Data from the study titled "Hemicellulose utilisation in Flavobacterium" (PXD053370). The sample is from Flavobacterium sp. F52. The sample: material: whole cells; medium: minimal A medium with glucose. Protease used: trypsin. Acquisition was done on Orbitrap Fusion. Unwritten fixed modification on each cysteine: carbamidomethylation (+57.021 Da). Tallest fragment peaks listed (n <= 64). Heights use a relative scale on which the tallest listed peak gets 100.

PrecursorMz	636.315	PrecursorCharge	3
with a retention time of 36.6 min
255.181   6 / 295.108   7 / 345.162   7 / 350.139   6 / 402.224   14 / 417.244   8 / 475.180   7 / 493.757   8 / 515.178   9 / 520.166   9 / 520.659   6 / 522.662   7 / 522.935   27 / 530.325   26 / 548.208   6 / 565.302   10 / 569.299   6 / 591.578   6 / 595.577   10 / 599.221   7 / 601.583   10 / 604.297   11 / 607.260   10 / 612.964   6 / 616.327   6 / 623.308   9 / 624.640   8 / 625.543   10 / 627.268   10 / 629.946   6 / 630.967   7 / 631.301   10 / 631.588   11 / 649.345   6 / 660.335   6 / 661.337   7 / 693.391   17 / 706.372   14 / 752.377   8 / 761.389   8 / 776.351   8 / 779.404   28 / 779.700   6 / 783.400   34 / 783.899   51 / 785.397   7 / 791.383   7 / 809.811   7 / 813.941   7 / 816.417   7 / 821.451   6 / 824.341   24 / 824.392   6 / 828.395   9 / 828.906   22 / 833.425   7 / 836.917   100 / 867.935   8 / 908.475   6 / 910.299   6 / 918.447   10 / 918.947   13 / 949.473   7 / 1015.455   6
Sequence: AYDFNKPYSQYLELR, secure, 99%
Modified residues: none; Elemental formula: C89H127N21O26; Share of listed intensity explained: 30%; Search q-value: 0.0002; Measured neutral mass: 1905.923 Da
Fragment ions: [(402.22, "y6-H2O^2"), (417.24, "y3"), (530.33, "y4"), (693.39, "y5"), (779.40, "y12^2"), (821.45, "y6"), (836.92, "y13^2"), (908.48, "y7"), (918.45, "y14^2"), (918.95, "y14^2 iso1")]